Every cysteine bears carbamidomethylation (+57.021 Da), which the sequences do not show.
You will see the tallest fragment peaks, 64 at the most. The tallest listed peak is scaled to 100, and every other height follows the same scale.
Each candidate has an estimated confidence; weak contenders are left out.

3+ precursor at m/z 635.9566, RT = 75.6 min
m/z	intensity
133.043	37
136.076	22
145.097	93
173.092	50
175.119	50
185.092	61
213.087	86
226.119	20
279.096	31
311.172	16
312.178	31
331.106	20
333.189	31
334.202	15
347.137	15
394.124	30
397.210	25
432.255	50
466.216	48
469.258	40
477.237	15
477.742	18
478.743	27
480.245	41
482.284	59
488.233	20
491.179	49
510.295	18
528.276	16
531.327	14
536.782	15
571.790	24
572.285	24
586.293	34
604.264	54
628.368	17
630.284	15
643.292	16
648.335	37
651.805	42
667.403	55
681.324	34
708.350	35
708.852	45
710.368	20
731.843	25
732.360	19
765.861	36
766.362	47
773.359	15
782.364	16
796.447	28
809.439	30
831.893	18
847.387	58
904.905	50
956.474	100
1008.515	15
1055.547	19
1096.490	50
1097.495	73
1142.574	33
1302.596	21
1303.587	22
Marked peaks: [(175.119, "y1 +R"), (312.178, "y2 +H"), (482.284, "y4 +GL"), (667.403, "y6 +GK"), (334.202, "y6++"), (796.447, "y7 +E"), (956.474, "y8 +C"), (478.743, "y8++"), (1055.547, "y9 +V"), (528.276, "y9++"), (1142.574, "y10 +S"), (571.790, "y10++"), (1302.596, "y11 +C"), (651.805, "y11++"), (708.350, "y12++ +L"), (765.861, "y13++ +D"), (847.387, "y14++ +Y"), (904.905, "y15++ +D"), (213.087, "b2 +PD"), (491.179, "b4 +YD"), (604.264, "b5 +L"), (643.292, "y11-NH3++"), (185.092, "a2"), (630.284, "parent-NH3+++"), (279.096, "internal-DY"), (347.137, "internal-CSV"), (394.124, "internal-DYD"), (133.043, "imm. C(cam)"), (136.076, "imm. Y"), (708.852, "y12++ isotope"), (766.362, "y13++ isotope")]
Sequences that fit: {"PDYDLCSVCEGKGLHR": "99%"}
Molecular formula: C79H124N24O27S2
Monoisotopic mass: 1904.8509 Da
Mass error: -1.5 ppm
Matched intensity: 55%
Source protein: Sequestosome-1 (SQSTM1, Q13501)
Location: 146-161
Taxon: Homo sapiens
Specificity: one end was not made by the enzyme

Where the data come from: Species: Homo sapiens. Conditions of this sample: material: cell line lysate, R-catcher-enriched proteins; treatment: R-catcher pull-down (N-terminal arginylation binder); extract: whole-protein tryptic digest, high-pH RPLC fractionated; fraction: high-pH fraction 01. Protease: trypsin. Which instrument and fragmentation? Q Exactive and HCD.